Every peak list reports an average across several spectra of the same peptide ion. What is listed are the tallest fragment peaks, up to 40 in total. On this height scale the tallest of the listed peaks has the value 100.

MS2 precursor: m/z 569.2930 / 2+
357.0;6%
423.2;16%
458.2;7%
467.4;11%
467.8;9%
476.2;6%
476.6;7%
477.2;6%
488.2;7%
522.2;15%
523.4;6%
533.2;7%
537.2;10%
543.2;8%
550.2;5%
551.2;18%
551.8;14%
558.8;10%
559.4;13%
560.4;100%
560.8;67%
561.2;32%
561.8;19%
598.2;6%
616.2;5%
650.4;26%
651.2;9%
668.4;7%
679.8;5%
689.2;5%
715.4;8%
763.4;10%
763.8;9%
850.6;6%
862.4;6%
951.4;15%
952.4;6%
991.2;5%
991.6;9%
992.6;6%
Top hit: GETSLQVFEK
Confidence: 99%
Mods: none; Formula: C50H80N12O18; Intensity explained: 49%; Bonds covered: 8 of 9; Residues whose order the peaks leave open: G1-E2
Peak identities:
357.0;6% (b4-H2O)
423.2;16% (y3)
458.2;7% (none)
467.4;11% (y8-H2O^2)
467.8;9% (none)
476.2;6% (y8^2)
476.6;7% (none)
477.2;6% (none)
488.2;7% (b5)
522.2;15% (y4)
523.4;6% (none)
533.2;7% (none)
537.2;10% (none)
543.2;8% (none)
550.2;5% (none)
551.2;18% (none)
551.8;14% (none)
558.8;10% (none)
559.4;13% (none)
560.4;100% (precursor-H2O^2)
560.8;67% (none)
561.2;32% (none)
561.8;19% (none)
598.2;6% (b6-H2O)
616.2;5% (b6)
650.4;26% (y5)
651.2;9% (none)
668.4;7% (none)
679.8;5% (none)
689.2;5% (none)
715.4;8% (b7)
763.4;10% (y6)
763.8;9% (none)
850.6;6% (y7)
862.4;6% (b8)
951.4;15% (y8)
952.4;6% (y8 isotope)
991.2;5% (none)
991.6;9% (b9)
992.6;6% (b9 isotope)

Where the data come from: Species sampled: Danio rerio. Fragmentation method: CID. Low-resolution MS/MS; allow 0.5 m/z on fragment masses.